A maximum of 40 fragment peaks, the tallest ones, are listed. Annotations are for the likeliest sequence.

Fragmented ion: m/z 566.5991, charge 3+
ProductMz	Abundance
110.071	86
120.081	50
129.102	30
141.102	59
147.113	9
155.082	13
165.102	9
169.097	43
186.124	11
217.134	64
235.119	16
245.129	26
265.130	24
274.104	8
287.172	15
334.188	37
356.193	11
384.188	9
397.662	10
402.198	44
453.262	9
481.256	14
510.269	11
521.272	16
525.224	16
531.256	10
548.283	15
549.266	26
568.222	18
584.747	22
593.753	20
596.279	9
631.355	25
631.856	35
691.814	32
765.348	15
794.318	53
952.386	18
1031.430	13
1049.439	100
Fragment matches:
147.113  y1 +K
568.222  y4 +C[+57.0215]C[+57.0215]T
794.318  y6 +PE
397.662  y6++
952.386  y8 +GT
1049.439  y9 +P
525.224  y9++
593.753  y10++ +H
691.814  y12++ +PV
765.348  y13++ +F
169.097  b2 +AP
129.102  y1-H2O
1031.430  y9-H2O
584.747  y10-H2O++
141.102  a2
155.082  internal-PG
217.134  internal-PF-CO
235.119  internal-HP
245.129  internal-PF
334.188  internal-PVH
481.256  internal-FPVH
110.071  imm(H)
120.081  imm(F)
Putative peptide: APFPVHPGTPEC[+57.0215]C[+57.0215]TK
Confidence in the match: 99%
Protein: Vitamin D-binding protein (Gc, P21614)
Position in protein: 100-114
Protein's organism: Mus musculus
Residues the ladder does not order: A1-P2, P4-V5, G8-T9, P10-E11, C12-T14

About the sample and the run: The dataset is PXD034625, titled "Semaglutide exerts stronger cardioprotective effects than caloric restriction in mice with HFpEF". Origin (species): Mus musculus. Aged female mice were fed a high-fat diet with angiotensin II infusion to model HFpEF, then treated with semaglutide, vehicle or pair feeding, and compared with chow controls. Left ventricle and plasma proteomes were measured. Recorded for this sample: material: blood plasma. Cleavage enzyme: trypsin. Fragment ions were generated by HCD.